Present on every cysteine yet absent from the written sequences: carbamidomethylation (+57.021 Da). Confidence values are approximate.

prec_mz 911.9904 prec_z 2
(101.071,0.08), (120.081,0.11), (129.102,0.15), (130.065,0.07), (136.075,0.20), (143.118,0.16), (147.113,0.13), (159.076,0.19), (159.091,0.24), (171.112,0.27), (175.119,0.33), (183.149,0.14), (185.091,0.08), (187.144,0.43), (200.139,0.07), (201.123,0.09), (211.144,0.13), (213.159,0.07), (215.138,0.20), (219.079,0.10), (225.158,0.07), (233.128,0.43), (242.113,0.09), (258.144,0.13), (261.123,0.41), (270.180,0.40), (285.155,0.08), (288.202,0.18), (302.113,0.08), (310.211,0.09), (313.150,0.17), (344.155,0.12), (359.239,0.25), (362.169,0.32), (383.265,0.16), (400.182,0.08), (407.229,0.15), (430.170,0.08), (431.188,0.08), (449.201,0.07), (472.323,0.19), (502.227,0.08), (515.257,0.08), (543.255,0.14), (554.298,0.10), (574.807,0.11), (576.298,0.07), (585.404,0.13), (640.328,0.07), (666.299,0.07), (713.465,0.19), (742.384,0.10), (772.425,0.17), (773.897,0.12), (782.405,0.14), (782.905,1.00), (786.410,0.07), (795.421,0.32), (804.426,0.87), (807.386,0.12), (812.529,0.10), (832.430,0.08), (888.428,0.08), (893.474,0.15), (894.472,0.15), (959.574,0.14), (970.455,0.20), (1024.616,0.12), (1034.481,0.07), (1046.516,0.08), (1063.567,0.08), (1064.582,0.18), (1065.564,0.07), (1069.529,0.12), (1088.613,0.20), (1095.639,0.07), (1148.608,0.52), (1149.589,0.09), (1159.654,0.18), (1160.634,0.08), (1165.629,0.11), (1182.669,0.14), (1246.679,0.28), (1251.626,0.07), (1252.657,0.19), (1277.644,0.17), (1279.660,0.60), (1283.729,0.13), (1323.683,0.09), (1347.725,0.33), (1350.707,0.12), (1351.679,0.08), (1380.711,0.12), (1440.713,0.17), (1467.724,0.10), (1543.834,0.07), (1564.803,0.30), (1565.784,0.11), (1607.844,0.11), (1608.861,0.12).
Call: AVVLYEPQQIQFPYK, 98%
Mods: none
Formula: C88H131N19O23
Calculated monoisotopic mass: 1821.9665 Da
Precursor mass error: -0.2 ppm
Share of listed intensity explained: 19%
Bond coverage: 9 of 14
Observed mass: 1821.966 Da
Stretches of unproven order: A1-V2, Q8-Q11, P13-Y14
Peak assignments:
ion	m/z
y1	147.113
y3	407.229
y4	554.298
y9	1148.608
y9++	574.807
y10	1277.644
y11	1440.713
b2	171.112
b3	270.180
b4	383.265
b7	772.425
y1-H2O	129.102
b11-NH3	1252.657
a2	143.118
immonium Q	101.071
immonium F	120.081
immonium Y	136.075
Likely interfering peptide: TLPYTSAEM(+15.99)VQILAIR (2+, m/z 911.49): y1 175.119, b2 215.138, y2 288.202, y3 359.239, y4 472.323, b5 576.298, y5 585.404, y6 713.465, y7 812.529, y8 959.574, y9 1088.613, y10 1159.654, y11 1246.679, y12 1347.725, y14 1607.844

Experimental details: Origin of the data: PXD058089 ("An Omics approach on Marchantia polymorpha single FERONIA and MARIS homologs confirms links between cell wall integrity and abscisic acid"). In terms of species, the sample is from Marchantia polymorpha. Conditions of this sample: run type: fraction series; material: thallus with rhizoids; pooled conditions: Tak-1, Tak-2, Mpfer-1, Mpmri-1; extract: strong cation exchange fractionation; fraction: SCX fraction 7. Peptides were generated by digestion with trypsin. Peptides were fragmented with HCD and the spectra were recorded on Q Exactive Plus.